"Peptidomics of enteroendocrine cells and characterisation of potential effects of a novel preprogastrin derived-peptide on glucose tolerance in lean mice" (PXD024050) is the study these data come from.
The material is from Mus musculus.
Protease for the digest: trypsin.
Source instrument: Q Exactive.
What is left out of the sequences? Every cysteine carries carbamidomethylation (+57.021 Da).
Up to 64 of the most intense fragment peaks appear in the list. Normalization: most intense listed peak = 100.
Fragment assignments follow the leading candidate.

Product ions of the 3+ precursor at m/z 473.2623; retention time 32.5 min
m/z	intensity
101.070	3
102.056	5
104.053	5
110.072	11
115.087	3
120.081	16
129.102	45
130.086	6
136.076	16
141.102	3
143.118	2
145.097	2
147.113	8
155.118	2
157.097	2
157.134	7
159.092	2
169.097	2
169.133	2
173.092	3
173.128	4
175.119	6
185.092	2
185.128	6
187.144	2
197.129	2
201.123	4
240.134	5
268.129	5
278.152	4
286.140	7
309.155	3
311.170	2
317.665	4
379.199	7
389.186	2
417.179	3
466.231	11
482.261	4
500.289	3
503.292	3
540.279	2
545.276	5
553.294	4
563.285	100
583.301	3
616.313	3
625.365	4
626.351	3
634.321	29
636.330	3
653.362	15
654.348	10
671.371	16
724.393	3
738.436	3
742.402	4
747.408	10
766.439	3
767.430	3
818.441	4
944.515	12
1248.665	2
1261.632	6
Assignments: no assignments
Shortlist: unassigned